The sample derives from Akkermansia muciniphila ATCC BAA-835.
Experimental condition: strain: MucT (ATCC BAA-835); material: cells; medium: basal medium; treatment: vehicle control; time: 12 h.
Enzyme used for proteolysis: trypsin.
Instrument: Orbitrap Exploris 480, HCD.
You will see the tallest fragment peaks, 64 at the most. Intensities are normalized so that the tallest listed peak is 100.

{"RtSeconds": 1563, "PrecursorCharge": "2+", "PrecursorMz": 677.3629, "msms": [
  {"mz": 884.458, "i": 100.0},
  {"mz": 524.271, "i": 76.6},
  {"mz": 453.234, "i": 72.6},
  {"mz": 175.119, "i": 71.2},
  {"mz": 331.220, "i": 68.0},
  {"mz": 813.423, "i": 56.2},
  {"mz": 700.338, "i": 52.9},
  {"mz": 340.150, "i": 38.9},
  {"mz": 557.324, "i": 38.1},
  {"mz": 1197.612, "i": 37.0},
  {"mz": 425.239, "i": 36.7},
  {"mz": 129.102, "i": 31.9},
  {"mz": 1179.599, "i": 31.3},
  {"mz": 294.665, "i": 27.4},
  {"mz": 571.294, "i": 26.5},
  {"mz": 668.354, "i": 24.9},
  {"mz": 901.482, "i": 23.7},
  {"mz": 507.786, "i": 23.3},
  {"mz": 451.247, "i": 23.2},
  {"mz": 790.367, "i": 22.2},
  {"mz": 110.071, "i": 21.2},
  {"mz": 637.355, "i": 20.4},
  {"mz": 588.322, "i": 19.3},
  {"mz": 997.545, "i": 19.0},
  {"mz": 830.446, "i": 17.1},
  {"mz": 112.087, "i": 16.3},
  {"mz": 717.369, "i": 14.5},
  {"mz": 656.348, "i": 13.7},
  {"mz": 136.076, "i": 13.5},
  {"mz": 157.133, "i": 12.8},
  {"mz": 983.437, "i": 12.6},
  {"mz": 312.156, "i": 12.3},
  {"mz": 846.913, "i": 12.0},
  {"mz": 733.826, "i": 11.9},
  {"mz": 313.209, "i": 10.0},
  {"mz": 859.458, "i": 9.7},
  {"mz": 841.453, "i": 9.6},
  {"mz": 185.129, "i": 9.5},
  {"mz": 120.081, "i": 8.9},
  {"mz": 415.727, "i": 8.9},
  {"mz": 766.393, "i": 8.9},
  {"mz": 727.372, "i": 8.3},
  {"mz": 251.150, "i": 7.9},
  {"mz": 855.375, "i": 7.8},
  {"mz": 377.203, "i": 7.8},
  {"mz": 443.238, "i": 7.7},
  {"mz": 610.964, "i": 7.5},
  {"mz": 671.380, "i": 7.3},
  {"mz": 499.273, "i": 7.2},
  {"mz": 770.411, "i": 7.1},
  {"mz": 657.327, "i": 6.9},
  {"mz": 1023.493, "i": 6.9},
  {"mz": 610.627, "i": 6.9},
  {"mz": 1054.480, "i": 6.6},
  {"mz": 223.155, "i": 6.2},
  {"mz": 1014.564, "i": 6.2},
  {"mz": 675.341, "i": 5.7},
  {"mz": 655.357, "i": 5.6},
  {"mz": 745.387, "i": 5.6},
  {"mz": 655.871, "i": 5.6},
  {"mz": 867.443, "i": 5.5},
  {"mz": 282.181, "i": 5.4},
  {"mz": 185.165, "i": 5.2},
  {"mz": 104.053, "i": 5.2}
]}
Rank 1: [-17.0265]-QEVIALEQERR
Match probability: 0.99
Close rivals: nothing close
Calculated mass: 1352.7048 Da
Share of listed intensity explained: 73%
Backbone bonds with an ion: 8 of 10
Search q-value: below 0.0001
Protein: Outer membrane chaperone Skp (OmpH) (Amuc_0405, B2UND1)
Peak identities:
y7-NH3 884.458
b5 524.271
b4 453.234
y1 175.119
y2 331.220
y6-NH3 813.423
y5-NH3 700.338
b3 340.150
y9^2 557.324
a4 425.239
b10 1179.599
y4-NH3 571.294
precursor-H2O^2 668.354
y7 901.482
y8^2 507.786
y7^2 451.247
b6 637.355
y4 588.322
y8-NH3 997.545
y6 830.446
immonium R-NH3 112.087
y5 717.369
internal IA-CO 157.133
a3 312.156
y2-H2O 313.209
internal IA 185.129
y6^2 415.727
b7 766.393
y3-NH3 443.238
y8-NH3^2 499.273
b9 1023.493
y8 1014.564